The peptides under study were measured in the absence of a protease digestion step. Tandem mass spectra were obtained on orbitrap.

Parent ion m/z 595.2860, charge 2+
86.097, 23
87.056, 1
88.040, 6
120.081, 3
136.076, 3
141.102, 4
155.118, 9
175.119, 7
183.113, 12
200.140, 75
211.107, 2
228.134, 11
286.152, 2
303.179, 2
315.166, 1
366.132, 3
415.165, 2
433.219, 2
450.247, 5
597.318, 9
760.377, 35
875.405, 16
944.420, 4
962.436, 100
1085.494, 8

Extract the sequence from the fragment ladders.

The precursor sits at m/z 595.2860 with charge 2+, so the neutral mass is 1188.557 Da.

y ladder from the C-terminus, baseline water + proton = 19.018:
y1 175.119: +156.101 = R
y2 303.179: +128.060 = Q
y3 450.247: +147.068 = F
y4 597.318: +147.071 = F
y5 760.377: +163.059 = Y
y6 875.405: +115.028 = D
y7 962.436: +87.031 = S
The last y ion falls 227.13 short of MH+, which corresponds to a mass that would fit A + R, or L/I + N, or Q + V

b ions: N-terminus first, starting mass one proton (1.007):
b2 228.134: +227.127 = a mass that would fit A + R, or L/I + N, or Q + V
b3 315.166: +87.032 = S

Result: [227.127]SDYFFQR, incomplete where a mass is shown.

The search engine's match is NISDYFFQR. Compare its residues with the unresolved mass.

The gap of 227.127 is NI, calculated 227.127.
The peptide's calculated mass is 1188.556 Da.

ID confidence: confident, 99%
Fragment ions:
m/z 175.12: y1
m/z 303.18: y2
m/z 450.25: y3
m/z 597.32: y4
m/z 760.38: y5
m/z 875.41: y6
m/z 962.44: y7
m/z 228.13: b2
m/z 315.17: b3
m/z 286.15: y2-NH3
m/z 433.22: y3-NH3
m/z 944.42: y7-H2O
m/z 211.11: b2-NH3
m/z 87.06: a1
m/z 200.14: a2
m/z 366.13: internal-SDY
m/z 86.10: immonium L/I
m/z 88.04: immonium D
m/z 120.08: immonium F
m/z 136.08: immonium Y